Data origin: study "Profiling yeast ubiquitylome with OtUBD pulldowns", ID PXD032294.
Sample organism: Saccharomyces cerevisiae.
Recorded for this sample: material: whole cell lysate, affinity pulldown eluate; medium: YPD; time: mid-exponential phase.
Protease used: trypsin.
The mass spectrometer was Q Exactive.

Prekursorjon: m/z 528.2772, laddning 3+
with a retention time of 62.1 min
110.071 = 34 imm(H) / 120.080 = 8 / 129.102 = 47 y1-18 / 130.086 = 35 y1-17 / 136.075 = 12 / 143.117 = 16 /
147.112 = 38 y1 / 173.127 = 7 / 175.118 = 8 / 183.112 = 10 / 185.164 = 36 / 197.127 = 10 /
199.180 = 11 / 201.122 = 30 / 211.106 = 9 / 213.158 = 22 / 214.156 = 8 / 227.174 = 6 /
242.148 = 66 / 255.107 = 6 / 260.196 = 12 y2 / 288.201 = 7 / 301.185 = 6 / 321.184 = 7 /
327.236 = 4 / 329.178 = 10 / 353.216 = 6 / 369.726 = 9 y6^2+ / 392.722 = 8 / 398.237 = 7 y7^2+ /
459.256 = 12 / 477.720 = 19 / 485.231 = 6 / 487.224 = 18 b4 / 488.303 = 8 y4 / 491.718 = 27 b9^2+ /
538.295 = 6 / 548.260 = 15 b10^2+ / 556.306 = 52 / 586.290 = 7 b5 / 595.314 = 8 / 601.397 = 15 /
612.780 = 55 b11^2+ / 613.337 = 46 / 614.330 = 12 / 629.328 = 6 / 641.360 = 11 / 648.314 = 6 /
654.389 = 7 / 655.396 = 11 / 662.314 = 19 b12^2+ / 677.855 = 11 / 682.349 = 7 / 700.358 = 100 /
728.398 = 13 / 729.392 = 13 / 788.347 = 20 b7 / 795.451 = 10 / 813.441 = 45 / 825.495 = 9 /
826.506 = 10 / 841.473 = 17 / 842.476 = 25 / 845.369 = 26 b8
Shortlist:
  NRDTVSDGHLEVLK 0.99
PTMs: none
Error: -0.8 ppm
Bonds covered: 9 of 13
From protein: Myosin-2 (MYO2, P19524)
Position in protein: 581-594
Protein's organism: Saccharomyces cerevisiae
Measured neutral mass: 1581.810 Da